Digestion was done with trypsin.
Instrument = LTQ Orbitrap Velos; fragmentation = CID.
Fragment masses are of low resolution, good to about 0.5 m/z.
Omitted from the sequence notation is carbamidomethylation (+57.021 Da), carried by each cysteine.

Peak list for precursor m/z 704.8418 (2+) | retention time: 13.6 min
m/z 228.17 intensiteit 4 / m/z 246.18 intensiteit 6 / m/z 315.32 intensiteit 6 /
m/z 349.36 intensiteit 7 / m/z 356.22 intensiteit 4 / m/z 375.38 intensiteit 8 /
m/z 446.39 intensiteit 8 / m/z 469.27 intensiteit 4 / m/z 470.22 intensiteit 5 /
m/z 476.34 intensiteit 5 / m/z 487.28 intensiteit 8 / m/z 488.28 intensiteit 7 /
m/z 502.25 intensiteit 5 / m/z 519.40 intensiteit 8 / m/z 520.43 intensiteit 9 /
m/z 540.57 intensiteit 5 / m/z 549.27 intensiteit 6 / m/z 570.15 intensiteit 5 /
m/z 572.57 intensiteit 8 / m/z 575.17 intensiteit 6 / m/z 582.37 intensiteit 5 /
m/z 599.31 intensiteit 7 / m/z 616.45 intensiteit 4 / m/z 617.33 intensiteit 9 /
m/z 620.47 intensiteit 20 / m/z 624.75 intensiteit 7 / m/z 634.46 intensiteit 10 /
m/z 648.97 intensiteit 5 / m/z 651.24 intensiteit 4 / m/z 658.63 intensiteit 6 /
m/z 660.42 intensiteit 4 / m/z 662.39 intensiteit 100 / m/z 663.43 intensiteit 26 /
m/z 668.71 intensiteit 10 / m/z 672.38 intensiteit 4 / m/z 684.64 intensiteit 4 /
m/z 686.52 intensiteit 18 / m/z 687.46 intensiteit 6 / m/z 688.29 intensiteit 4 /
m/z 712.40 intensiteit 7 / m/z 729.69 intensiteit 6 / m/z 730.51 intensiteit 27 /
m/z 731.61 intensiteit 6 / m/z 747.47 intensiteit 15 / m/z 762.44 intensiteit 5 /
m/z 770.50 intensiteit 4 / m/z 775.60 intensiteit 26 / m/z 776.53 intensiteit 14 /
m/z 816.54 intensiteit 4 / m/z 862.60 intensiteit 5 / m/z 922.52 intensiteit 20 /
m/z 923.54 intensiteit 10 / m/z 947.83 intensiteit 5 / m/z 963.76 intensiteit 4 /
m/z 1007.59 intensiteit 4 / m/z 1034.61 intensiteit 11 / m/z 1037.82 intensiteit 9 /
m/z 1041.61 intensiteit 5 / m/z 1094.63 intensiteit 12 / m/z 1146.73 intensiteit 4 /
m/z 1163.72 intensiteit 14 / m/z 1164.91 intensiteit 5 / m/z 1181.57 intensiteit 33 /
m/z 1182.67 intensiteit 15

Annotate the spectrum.
  246.18 y2 +AR
  375.38 y3 +E
  446.39 y4 +A
  662.39 y6 +SE
  775.60 y7 +I
  922.52 y8 +F
  1037.82 y9 +D
  519.40 y9^2
  1094.63 y10 +G
  1181.57 y11 +S
  315.32 b3 +INS
  487.28 b5 +GD
  634.46 b6 +F
  747.47 b7 +I
  963.76 b9 +SE
  1034.61 b10 +A
  1163.72 b11 +E
  469.27 b5-18
  470.22 b5-17
  616.45 b6-18
  617.33 b6-17
  730.51 b7-17
  816.54 b8-18
  1146.73 b11-17
  663.43 y6 iso1
  731.61 b7-17 iso1
  776.53 y7 iso1
  923.54 y8 iso1
  1164.91 b11 iso1
  1182.67 y11 iso1

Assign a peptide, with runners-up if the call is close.
  INSGDFISEAEAR (confidence 0.99)

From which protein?
procollagen-lysine 5-dioxygenase (A0A8R2GBG6), residues 378 to 390 (other genes whose proteins hold it: 1).

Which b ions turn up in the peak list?
b3, b5, b6, b7, b9, b10 and b11.

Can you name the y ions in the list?
y2, y3, y4, y6, y7, y8, y9, y10 and y11.

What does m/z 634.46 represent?
The identity of the m/z 634.46 peak is b6: the first 6 residues (INSGDF), charge 1+.